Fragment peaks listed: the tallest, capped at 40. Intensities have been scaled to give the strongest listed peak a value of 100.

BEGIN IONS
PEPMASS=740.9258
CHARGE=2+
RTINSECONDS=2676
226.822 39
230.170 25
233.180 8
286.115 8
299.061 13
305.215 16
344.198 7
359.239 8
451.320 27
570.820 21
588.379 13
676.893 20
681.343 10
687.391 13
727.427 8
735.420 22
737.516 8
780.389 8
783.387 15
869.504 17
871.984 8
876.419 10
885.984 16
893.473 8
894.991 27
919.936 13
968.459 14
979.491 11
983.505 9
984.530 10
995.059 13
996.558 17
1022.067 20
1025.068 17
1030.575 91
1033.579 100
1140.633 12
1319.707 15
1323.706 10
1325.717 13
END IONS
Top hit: (+304.21)-MTENIHK(+304.21)
How sure: 90%
Mods: a TMTpro tag on the N-terminus and a TMTpro tag on K7
Elemental formula: C52[13C]14H111N13[15N]4O18S
Precursor error: +0.4 ppm
Matched intensity: 10%
Bonds covered: 3 of 6
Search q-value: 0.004
Observed mass: 1479.837 Da
Order not fixed by the main ion series: M1-N4
Fragment assignments: 305.215 -> intact tag, 451.320 -> y1, 588.379 -> y2, 780.389 -> b4, 893.473 -> b5
Looks chimeric with: (+304.21)-K(+304.21)SAADRDAAFEK(+304.21) (3+, m/z 741.10): 727.427 -> y3, 869.504 -> y5, 984.530 -> y6, 1140.633 -> y7

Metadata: Digestion: trypsin. The mass spectrometer used for acquisition was Orbitrap Fusion Lumos.